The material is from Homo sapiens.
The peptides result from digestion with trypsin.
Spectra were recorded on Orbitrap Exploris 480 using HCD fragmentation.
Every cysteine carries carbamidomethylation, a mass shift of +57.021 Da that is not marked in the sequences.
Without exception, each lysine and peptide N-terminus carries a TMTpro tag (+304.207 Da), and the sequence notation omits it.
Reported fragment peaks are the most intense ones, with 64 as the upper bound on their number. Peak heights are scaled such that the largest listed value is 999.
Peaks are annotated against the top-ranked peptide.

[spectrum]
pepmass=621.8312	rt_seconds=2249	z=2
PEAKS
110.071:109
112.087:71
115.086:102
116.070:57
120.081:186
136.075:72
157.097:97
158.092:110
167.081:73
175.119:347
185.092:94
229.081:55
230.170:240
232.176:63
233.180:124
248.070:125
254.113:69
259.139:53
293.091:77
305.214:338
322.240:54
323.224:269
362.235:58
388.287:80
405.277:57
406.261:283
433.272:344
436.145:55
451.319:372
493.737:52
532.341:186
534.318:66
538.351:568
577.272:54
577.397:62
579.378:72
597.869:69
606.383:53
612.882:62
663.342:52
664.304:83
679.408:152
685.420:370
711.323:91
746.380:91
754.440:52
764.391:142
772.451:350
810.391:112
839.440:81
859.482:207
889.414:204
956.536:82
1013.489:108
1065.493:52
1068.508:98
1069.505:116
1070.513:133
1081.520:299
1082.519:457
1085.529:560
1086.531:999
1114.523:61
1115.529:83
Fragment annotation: 175.12 y1 +R, 711.32 y5, 810.39 y6 +V, 433.27 b1 +Q, 532.34 b2 +V, 679.41 b3 +F, 839.44 b4 +C, 158.09 y1-17, 259.14 y2-17, 405.28 a1, 112.09 R-17 immonium, 120.08 F immonium, 305.21 intact tag
Proposed sequence: QVFCQTR (95%)
Modified residues: only the fixed ones
Formula: C47[13C]7H88N14[15N]2O15S
Theoretical neutral mass: 1241.6511 Da
Precursor mass error: -2.6 ppm
Protein: ADAMTS-like protein 1 (ADAMTSL1, Q8N6G6)
Taxon: Homo sapiens
Neutral mass: 1241.648 Da
Stretches of unproven order: Q5-T6